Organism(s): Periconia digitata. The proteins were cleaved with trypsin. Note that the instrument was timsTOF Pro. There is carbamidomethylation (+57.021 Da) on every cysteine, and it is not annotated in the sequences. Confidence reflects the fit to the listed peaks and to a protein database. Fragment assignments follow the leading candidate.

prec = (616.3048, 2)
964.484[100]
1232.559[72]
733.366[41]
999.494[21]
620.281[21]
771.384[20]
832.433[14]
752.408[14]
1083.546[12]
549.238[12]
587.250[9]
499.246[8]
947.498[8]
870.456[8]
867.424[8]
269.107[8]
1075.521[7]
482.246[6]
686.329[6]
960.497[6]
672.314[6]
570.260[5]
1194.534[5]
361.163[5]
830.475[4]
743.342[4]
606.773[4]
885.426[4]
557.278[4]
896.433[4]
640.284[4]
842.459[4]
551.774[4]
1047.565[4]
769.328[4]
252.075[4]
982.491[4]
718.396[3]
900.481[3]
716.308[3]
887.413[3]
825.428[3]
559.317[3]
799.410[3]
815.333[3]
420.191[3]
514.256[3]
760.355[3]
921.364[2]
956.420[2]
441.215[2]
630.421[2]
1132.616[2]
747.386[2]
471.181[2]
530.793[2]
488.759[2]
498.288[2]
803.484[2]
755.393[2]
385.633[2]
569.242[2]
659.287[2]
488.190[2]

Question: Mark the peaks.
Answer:
  549.238 y4
  620.281 y5 +A
  733.366 y6 +L
  832.433 y7 +V
  960.497 y8 +Q
  1075.521 y9 +D
  499.246 b5

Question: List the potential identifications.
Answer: GVDQVLAEMNR - firm